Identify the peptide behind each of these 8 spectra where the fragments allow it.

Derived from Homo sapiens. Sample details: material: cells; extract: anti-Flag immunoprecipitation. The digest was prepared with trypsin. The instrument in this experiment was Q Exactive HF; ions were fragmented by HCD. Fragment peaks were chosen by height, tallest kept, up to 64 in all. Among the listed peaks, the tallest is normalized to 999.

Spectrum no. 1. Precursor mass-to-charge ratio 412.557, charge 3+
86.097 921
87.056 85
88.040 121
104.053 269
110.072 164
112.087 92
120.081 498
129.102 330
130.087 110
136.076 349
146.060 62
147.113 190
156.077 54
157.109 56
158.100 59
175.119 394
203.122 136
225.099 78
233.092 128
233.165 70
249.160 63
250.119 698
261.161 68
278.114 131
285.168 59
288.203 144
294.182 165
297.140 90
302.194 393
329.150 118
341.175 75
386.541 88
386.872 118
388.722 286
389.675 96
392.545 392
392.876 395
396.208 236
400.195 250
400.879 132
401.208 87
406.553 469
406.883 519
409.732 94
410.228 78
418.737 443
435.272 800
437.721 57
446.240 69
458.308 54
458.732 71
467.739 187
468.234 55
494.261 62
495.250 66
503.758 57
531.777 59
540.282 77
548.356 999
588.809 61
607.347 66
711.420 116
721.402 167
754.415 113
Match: none found

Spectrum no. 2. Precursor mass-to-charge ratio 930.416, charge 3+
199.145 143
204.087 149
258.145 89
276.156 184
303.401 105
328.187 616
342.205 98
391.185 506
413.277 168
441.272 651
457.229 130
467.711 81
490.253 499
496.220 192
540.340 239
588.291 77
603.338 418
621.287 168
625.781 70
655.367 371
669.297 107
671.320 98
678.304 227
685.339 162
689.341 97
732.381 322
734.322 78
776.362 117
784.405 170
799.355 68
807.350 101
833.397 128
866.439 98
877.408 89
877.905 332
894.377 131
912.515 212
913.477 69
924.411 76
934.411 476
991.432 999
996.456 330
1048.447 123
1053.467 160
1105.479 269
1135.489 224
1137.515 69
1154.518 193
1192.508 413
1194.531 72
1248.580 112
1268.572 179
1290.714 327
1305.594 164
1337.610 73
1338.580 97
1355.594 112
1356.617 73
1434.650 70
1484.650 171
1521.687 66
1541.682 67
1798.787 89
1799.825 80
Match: RGPNYTSGYGTNSELSNPSE(cam)TESER
Assignment confidence: 0.80
Close rivals: RGPNYTSGYGTNSELSNPSETE(cam)SER 0.05; RGPNYTSGYGTNSELSNPSETESE(cam)R 0.05
The site of the modification is ambiguous.
Peak identities (first sequence):
991.432	y8
1192.508	y10
996.456	b9
1105.479	y9
678.304	b13^2
1135.489	b21^2
1154.518	b11
496.220	y8^2
1268.572	b12
1484.650	b14
621.287	y5
1305.594	y11
1053.467	b10
894.377	y7
833.397	b8
776.362	b7
1355.594	b13
669.297	b13-H2O^2
807.350	y6
671.320	b6-H2O
1338.580	b13-NH3
689.341	b6
1798.787	b17
734.322	b14-NH3^2
588.291	b5
924.411	p-H2O^3
1337.610	b13-H2O
1434.650	y12
625.781	b12-H2O^2
1137.515	b11-NH3
799.355	b15^2
1521.687	y13

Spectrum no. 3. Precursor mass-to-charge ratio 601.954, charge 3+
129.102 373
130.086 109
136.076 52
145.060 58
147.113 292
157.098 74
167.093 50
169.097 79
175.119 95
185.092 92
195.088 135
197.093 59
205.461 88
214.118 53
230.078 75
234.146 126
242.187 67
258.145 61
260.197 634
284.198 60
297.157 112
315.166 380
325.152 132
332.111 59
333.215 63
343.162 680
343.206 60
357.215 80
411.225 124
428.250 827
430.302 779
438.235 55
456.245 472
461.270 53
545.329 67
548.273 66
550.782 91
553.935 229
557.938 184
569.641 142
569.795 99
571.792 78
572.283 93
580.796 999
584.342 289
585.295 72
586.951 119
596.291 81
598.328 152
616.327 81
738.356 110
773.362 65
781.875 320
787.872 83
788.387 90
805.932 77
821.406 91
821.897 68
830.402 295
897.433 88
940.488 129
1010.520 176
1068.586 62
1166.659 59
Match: (cam)-SPSDEYKDNLHQVSK
Assignment confidence: 0.85
Peak identities:
343.162	int. DNL
315.166	int. QVS
129.102	y1-H2O
781.875	y13^2
830.402	y14^2
147.113	y1
553.935	y14^3
598.328	y5
940.488	y8
234.146	y2
297.157	int. QVS-H2O
738.356	y12^2
130.086	y1-NH3
821.406	y14-H2O^2
616.327	y10^2
596.291	p-NH3^3
821.897	y14-NH3^2
773.362	y13-NH3^2
333.215	y3
1068.586	y9
332.111	int. SDE
145.060	b1
214.118	a2
461.270	y4
136.076	immonium Y

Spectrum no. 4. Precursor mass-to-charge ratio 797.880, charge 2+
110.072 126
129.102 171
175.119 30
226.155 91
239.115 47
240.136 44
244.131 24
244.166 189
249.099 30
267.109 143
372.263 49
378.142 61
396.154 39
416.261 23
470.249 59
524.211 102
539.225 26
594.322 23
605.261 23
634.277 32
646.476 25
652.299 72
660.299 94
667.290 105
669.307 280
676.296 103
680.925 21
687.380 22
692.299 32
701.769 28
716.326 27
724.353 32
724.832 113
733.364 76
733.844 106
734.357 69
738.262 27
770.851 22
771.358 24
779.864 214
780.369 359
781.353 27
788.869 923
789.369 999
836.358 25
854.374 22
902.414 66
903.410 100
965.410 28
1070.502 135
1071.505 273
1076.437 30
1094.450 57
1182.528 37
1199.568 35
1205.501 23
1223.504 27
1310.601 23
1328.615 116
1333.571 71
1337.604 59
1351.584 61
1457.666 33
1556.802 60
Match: EKPKEEEWEKPK + a potassium ion in place of a proton (+37.956 Da) (site open)
Assignment confidence: 0.90
Peak identities:
789.369	p-NH3^2
788.869	p-H2O^2
669.307	y10^2
244.166	y2
129.102	y1-H2O
724.832	b11^2
667.290	b10-H2O^2
676.296	b10^2
660.299	y10-H2O^2
226.155	y2-H2O
733.364	y11^2
1333.571	b10-H2O
1351.584	b10
1337.604	y10
1094.450	b8
372.263	y3
240.136	b2-H2O
724.353	b6-NH3
1076.437	b8-H2O
965.410	y7-H2O
1223.504	b9
716.326	b11-NH3^2
539.225	b8-NH3^2
836.358	y6-H2O
1205.501	b9-H2O
594.322	b5-H2O
687.380	y5
854.374	y6

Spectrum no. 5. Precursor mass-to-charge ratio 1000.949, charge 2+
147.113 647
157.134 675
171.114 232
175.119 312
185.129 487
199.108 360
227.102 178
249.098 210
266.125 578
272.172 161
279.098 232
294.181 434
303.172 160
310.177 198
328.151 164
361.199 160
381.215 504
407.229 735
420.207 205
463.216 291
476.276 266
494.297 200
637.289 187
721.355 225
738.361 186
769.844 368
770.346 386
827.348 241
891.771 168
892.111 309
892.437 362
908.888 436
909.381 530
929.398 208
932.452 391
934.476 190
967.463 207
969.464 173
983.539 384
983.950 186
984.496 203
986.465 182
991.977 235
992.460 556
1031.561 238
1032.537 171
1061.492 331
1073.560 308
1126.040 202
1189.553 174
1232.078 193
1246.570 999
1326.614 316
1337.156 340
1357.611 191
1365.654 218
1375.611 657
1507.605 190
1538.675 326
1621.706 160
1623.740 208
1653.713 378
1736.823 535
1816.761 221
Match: ALYDYEGQEH(cam)DELSFK
Assignment confidence: 0.70
Peak identities:
1246.570	y10
157.134	a2
1375.611	y11
147.113	y1
381.215	y3
185.129	b2
908.888	y14^2
294.181	y2
932.452	y7
770.346	y12^2 M+1
1653.713	y13
769.844	y12^2
1061.492	y8
1538.675	y12
463.216	b4
827.348	y13^2
279.098	int. YD
1816.761	y14
494.297	y4
1357.611	y11-H2O
1507.605	b12
738.361	y6
1189.553	y9

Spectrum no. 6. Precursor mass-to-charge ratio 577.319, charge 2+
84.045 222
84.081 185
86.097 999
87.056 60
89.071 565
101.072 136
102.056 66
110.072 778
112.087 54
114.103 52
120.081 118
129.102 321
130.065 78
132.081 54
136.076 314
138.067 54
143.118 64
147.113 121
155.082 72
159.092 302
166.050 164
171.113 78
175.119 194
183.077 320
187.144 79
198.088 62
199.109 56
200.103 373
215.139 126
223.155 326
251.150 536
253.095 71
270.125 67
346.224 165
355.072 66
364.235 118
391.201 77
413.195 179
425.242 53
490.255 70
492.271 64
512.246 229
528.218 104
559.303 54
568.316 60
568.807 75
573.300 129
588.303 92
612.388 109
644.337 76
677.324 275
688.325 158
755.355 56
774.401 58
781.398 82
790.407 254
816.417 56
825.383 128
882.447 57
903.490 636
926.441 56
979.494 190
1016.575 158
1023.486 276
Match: HLLIGVSSD(cam)R
Assignment confidence: 0.70
Peak identities:
86.097	immonium L/I
110.072	immonium H
903.490	y8
251.150	b2
223.155	a2
677.324	y6
790.407	y7
175.119	y1
346.224	b3-H2O
1016.575	y9
364.235	b3
171.113	int. IG
568.807	p-NH3^2
143.118	int. IG-CO
568.316	p-H2O^2
112.087	immonium R-NH3

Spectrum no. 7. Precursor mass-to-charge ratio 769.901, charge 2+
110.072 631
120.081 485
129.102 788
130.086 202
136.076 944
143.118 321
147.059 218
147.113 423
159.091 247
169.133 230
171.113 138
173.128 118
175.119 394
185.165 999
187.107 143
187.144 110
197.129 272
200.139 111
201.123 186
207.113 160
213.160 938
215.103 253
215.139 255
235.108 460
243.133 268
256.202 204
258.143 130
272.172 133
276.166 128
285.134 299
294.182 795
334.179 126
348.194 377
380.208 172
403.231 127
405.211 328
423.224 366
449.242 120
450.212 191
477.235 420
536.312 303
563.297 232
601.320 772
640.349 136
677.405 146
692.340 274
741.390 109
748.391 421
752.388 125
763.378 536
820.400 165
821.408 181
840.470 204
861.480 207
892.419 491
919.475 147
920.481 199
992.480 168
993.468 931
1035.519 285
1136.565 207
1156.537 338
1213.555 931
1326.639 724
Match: IVLGYTEAELC(pam)TR
Assignment confidence: 0.90
Peak identities:
185.165	a2
136.076	immonium Y
213.160	b2
993.468	y8
1213.555	y10
1326.639	y11
763.378	y6
892.419	y7
175.119	y1
1156.537	y9
692.340	y5
563.297	y4
450.212	y3
276.166	y2
334.179	int. LGY

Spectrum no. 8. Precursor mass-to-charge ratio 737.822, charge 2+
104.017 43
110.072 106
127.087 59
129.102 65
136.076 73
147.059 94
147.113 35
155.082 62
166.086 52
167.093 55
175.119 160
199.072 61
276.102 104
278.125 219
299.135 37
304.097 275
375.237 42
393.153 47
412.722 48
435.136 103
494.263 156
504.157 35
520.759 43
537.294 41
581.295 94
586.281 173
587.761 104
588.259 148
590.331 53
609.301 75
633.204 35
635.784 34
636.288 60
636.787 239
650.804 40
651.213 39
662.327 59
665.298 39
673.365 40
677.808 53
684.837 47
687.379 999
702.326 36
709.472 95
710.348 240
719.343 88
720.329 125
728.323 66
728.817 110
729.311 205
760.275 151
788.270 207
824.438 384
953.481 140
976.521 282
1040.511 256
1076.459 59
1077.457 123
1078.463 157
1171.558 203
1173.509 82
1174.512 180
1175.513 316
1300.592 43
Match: C(pam)EMSEHPSQTVR
Assignment confidence: 0.90
Peak identities:
687.379	y6
824.438	y7
304.097	b2
1040.511	y9
788.270	b6
729.311	p-NH3^2
1171.558	y10
586.281	y10^2
175.119	y1
760.275	a6
953.481	y8
728.817	p-H2O^2
110.072	immonium H
276.102	a2
435.136	b3
147.059	a1
590.331	y5
412.722	y7^2
1300.592	y11
520.759	y9^2
375.237	y3
650.804	y11^2
651.213	b5
504.157	b4-H2O
633.204	b5-H2O